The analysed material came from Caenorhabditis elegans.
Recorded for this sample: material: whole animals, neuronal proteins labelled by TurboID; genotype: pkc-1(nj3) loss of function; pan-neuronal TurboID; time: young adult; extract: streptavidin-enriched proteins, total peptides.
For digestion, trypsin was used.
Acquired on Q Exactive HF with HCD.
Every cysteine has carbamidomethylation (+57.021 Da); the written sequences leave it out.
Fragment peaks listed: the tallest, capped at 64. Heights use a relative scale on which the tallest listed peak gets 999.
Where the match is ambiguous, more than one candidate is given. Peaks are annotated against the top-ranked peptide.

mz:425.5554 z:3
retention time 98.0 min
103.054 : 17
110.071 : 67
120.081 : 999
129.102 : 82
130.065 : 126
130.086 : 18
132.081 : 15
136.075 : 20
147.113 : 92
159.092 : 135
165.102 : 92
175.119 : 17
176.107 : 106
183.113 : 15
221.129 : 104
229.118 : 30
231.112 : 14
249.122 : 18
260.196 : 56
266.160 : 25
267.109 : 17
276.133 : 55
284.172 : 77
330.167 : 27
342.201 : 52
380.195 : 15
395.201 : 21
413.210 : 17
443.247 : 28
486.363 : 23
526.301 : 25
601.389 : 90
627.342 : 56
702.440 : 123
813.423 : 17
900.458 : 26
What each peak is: 147.113 (y1 +K), 284.172 (y2 +H), 413.210 (y3 +E), 526.301 (y4 +L), 627.342 (y5 +T), 813.423 (y6 +W), 900.458 (y7 +S), 276.133 (b2 +FQ), 129.102 (y1-H2O), 130.086 (y1-NH3), 266.160 (y2-H2O), 395.201 (y3-H2O), 267.109 (int(EH)), 380.195 (int(LEH)), 110.071 (imm(H)), 120.081 (imm(F)), 159.092 (imm(W))
Best match: FQVSWTLEHK
Chance of being right: 0.99
Alternatives: none found
Modified residues: none; Calculated monoisotopic mass: 1273.6455 Da; Mass error: -0.9 ppm; Bond coverage: 8 of 9; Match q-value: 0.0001; Source protein: Translocon-associated protein subunit delta (trap-4, Q9U238); Observed mass: 1273.644 Da; Residues the ladder does not order: F1-Q2